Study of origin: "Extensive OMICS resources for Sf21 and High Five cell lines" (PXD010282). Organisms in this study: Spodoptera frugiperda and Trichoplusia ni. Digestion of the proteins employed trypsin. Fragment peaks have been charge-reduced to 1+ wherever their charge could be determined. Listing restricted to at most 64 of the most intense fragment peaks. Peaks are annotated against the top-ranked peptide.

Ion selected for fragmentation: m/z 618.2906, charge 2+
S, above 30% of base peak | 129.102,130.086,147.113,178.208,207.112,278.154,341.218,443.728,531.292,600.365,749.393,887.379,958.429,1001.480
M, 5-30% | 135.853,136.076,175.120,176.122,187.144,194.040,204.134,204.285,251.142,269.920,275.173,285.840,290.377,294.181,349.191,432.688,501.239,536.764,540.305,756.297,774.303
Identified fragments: y_1+ +K (147.11), y_2+ +M (278.15), y_3+ +A (349.19), y_7+ (749.39), y_8++ +H (443.73), y_9+ +D (1001.48), y_9++ (501.24), y_10++ +A (536.76), b_7+ (774.30), b_8+ +L (887.38), b_9+ +A (958.43), y_1-H2O+ (129.10), y_1-NH3+ (130.09), b_7-H2O+ (756.30), a_2+ (207.11), imm. Y (136.08)
Candidate: YADHGETLAMK [99%]
Modified residues: none | Chemical formula: C53H82N14O18S | Monoisotopic mass: 1234.5652 Da | Matched intensity: 60% | Bond coverage: 8 of 10 | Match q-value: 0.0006 | Species: Trichoplusia ni | Measured neutral mass: 1234.567 Da